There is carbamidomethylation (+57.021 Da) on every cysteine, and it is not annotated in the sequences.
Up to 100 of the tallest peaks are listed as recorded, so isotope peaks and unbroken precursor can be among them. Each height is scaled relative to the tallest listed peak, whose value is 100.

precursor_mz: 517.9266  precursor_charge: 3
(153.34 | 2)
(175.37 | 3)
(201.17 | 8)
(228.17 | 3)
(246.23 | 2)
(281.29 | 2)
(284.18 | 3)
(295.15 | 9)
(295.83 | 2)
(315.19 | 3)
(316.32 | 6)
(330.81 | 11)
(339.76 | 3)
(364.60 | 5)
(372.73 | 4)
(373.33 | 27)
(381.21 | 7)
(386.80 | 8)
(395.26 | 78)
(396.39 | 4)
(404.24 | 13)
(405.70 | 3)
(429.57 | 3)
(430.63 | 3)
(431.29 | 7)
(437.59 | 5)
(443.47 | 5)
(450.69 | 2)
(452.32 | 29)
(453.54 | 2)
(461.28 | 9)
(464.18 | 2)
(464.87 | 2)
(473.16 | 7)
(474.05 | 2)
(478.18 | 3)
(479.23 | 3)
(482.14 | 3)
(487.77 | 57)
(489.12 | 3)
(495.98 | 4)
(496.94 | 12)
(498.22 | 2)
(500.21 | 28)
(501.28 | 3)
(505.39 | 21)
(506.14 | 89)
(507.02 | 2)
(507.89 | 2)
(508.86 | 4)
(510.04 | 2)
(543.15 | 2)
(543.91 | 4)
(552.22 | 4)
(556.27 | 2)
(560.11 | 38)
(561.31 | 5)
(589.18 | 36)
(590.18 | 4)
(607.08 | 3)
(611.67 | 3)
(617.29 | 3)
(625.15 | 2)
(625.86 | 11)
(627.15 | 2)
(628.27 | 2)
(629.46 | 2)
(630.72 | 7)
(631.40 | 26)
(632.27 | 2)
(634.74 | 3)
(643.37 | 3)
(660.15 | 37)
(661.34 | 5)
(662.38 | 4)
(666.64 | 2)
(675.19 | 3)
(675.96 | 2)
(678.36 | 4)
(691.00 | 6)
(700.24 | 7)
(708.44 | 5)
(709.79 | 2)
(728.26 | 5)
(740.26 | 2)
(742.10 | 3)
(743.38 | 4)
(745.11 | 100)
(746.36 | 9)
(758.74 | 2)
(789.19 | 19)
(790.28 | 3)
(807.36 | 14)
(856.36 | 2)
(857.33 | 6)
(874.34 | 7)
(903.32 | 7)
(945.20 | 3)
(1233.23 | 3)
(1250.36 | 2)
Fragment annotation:
284.18	y2
431.29	y3
560.11	y4
631.40	y5
745.11	y6
373.33	y6^2
874.34	y7
473.16	y8^2
479.23	b4
678.36	b6
339.76	b6^2
807.36	b7
404.24	b7^2
496.94	b9^2
589.18	b5-H2O
295.15	b5-H2O^2
330.81	b6-H2O^2
789.19	b7-H2O
395.26	b7-H2O^2
452.32	b8-H2O^2
487.77	b9-H2O^2
625.86	b11-H2O^2
461.28	b8^2 or b4-H2O
632.27	y5+i
790.28	b7-H2O+i
Rank 1: EVHIQAENAEFMK(+6)
P(correct): 0.99
Could also be: none close
Mods: a heavy SILAC label on K13
Mass error: +5.5 ppm
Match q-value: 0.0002
Protein: Heme oxygenase 1 (Hmox1, P14901)
Position in protein: 23-35
Taxon: Mus musculus
Neutral mass: 1550.758 Da
Order not fixed by the main ion series: E1-I4, M12-K13

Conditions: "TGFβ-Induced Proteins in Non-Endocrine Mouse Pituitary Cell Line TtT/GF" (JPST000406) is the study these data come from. Taxon: Mus musculus. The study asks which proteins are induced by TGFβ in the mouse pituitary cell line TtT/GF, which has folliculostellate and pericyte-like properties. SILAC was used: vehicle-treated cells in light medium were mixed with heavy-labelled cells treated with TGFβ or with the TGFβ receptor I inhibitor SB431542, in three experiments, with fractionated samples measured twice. Experimental condition: strain: TtT/GF; material: cultured cells; silac mix: vehicle (light) and SB431542 TGFβ receptor I inhibitor (heavy); fraction: fraction 4. Enzyme used for proteolysis: trypsin. The data come from LTQ Orbitrap. Expect fragment mass errors of up to 0.5 m/z.